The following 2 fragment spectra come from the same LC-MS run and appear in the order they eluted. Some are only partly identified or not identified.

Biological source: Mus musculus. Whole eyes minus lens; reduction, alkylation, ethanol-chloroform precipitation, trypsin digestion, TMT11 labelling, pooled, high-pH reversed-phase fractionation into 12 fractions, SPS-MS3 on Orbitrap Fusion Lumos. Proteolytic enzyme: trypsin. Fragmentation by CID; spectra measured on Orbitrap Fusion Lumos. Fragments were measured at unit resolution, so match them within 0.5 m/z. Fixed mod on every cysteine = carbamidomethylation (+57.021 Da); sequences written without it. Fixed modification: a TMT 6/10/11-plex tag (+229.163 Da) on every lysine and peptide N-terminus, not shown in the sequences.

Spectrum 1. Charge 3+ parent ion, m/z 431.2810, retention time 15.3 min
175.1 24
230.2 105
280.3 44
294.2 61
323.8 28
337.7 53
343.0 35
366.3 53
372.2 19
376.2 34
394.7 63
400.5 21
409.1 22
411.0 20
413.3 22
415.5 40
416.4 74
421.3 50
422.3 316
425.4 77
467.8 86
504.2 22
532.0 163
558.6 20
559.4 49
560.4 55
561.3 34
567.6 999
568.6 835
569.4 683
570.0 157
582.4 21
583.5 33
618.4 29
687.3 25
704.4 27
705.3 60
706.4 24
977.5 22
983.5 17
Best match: KSGGAGK (85%)
Elemental formula: C48[13C]12H105N12[15N]3O15
Explained intensity: 12%
Backbone bonds with an ion: 5 of 6
Species: Mus musculus
Order not shown by the fragments: A5-G6
Identified fragments: [(294.2, "b1(2+)"), (337.7, "b2(2+)"), (366.3, "b3(2+)"), (376.2, "y1"), (394.7, "b4(2+)"), (425.4, "precursor-18(3+)"), (504.2, "y3"), (559.4, "a1"), (618.4, "y5"), (705.3, "y6"), (706.4, "y6 M+1")]

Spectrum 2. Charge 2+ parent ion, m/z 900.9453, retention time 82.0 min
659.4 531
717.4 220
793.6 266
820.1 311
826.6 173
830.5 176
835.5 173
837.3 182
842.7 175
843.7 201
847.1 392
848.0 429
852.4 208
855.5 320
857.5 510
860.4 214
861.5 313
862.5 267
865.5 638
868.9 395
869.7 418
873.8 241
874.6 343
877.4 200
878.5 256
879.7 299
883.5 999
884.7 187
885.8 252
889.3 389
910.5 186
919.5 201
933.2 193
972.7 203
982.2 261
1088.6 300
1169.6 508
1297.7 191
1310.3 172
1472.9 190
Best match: not identified